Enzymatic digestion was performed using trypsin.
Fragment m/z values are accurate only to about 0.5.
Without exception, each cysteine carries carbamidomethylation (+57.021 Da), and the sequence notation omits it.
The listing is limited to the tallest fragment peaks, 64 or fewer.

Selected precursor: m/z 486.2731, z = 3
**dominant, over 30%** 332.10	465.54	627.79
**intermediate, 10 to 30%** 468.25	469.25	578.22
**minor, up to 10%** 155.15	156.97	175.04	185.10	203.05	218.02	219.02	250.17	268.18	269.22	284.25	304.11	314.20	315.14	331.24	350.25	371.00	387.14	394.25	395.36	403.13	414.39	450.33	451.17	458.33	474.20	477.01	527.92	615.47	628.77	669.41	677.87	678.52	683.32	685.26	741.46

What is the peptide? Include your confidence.
TTVTSLIGDMFK[+8.0142]K[+8.0142] [99%]

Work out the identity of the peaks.
y6 741.46 | y9^2 527.92 | y10^2 578.22 | y11^2 627.79 | y12^2 678.52 | b2 203.05 | b2-H2O 185.10 | b3-H2O 284.25

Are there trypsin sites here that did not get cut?
Count: 0.

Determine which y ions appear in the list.
y6, y9, y10, y11 and y12.